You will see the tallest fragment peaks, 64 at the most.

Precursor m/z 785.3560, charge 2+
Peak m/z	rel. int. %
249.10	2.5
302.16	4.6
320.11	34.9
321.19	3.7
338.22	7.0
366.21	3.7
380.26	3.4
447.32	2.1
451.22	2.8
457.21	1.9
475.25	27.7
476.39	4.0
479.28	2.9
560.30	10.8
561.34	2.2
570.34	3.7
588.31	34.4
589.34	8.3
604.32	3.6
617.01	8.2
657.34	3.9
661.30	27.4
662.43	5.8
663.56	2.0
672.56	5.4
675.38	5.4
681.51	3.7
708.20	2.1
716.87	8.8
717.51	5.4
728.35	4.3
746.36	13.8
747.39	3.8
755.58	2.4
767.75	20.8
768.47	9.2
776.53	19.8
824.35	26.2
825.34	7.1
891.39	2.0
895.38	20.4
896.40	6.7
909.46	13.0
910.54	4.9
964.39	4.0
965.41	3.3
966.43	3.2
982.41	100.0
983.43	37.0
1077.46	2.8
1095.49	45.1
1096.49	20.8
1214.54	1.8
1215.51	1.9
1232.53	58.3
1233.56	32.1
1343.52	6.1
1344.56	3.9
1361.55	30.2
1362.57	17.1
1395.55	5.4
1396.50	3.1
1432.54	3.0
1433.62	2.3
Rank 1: HAEHISAYGEGNER, probability 99%
Modifications: none
Intensity explained: 89%
Bond coverage: 10 of 13
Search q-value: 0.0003
Observed mass: 1568.697 Da
Order not fixed by the main ion series: E10-E13
Explained peaks: 604.32 [y5], 661.30 [y6], 824.35 [y7], 895.38 [y8], 982.41 [y9], 1095.49 [y10], 1232.53 [y11], 617.01 [y11^2], 1361.55 [y12], 681.51 [y12^2], 1432.54 [y13], 716.87 [y13^2], 338.22 [b3], 588.31 [b5], 675.38 [b6], 746.36 [b7], 909.46 [b8], 966.43 [b9], 1395.55 [b13], 964.39 [y9-H2O], 1214.54 [y11-H2O], 1215.51 [y11-NH3], 1343.52 [y12-H2O], 320.11 [b3-H2O], 570.34 [b5-H2O], 657.34 [b6-H2O], 728.35 [b7-H2O], 891.39 [b8-H2O], 447.32 [a4], 560.30 [a5], 475.25 [y4 or b4], 776.53 [parent-H2O^2], 589.34 [b5 13C], 662.43 [y6 13C], 747.39 [b7 13C], 825.34 [y7 13C], 896.40 [y8 13C], 910.54 [b8 13C], 983.43 [y9 13C], 1096.49 [y10 13C], 1233.56 [y11 13C], 1362.57 [y12 13C], 1396.50 [b13 13C], 1433.62 [y13 13C]

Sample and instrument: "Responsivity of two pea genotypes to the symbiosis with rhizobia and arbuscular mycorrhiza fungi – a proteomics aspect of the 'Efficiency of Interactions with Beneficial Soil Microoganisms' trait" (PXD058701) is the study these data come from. Taxon: Lathyrus oleraceus. Sample conditions: strain: k-3358 (low responsive); material: root; treatment: non-inoculated control; time: 4 weeks growth; medium: non-sterile soil. Digest: trypsin. Acquisition details: instrument LTQ Orbitrap, fragmentation CID. Fragment tolerance: 0.5 m/z.